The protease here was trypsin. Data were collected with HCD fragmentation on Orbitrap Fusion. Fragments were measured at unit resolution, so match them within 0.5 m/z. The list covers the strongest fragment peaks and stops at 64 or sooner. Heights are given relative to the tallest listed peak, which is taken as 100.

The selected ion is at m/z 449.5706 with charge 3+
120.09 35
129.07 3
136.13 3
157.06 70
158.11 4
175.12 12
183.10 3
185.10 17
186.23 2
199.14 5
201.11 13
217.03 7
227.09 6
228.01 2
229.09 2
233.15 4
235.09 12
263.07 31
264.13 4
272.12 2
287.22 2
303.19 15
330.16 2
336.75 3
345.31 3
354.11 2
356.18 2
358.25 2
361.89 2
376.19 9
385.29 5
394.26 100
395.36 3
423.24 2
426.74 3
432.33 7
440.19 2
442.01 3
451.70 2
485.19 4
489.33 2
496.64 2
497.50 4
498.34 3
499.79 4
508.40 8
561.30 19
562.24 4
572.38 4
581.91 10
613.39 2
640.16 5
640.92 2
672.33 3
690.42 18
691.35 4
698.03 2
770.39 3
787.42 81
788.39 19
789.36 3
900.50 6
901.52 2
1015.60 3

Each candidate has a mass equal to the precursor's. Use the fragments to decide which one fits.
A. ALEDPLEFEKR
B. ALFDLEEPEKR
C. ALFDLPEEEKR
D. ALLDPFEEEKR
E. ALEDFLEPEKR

(C)
Matched b and y ion counts: 6 for A, 12 for B, 14 for C, 9 for D and 7 for E.

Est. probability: 0.99
Fragment matches:
787.42: y6
157.06: a2 or y1-H2O
120.09: imm F
263.07: y6^3
788.39: y6 M+1
561.30: y4
690.42: y5
185.10: b2
303.19: y2
175.12: y1
581.91: y9^2
508.40: y8^2
432.33: y3
900.50: y7
562.24: y4 M+1
691.35: y5 M+1
770.39: y6-NH3
1015.60: y8
672.33: y5-H2O
901.52: y7 M+1